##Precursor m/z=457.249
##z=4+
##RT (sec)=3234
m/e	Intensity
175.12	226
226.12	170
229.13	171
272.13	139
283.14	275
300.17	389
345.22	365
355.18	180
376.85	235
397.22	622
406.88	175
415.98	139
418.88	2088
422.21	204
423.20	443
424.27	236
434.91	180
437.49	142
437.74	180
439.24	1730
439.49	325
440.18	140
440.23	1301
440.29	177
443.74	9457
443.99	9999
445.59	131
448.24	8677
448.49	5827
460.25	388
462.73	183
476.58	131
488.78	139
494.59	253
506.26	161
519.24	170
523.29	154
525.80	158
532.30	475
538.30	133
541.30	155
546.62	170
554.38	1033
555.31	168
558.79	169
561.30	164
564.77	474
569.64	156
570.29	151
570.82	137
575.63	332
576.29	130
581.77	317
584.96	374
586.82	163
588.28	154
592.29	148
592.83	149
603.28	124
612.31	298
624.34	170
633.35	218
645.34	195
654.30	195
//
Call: EPSRKPLSVSPSTDGLR (0.90)
Elemental formula: C77H132N24O27; Theoretical neutral mass: 1824.9694 Da; Share of listed intensity explained: 5%; Bonds covered: 5 of 16; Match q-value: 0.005
Fragment annotation:
175.12 y1
345.22 y3
460.25 y4
488.78 b9-H2O 2+
494.59 b14 3+
532.30 b10-H2O 2+
541.30 b10 2+
561.30 y5
624.34 b12-H2O 2+
633.35 b12 2+

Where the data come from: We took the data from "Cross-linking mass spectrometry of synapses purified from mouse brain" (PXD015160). Taxon: Mus musculus. Recorded for this sample: material: hippocampal synaptosomes; treatment: DSSO cross-linking. Cleaved with trypsin. The mass spectrometer used was LTQ Orbitrap, with CID as the fragmentation method.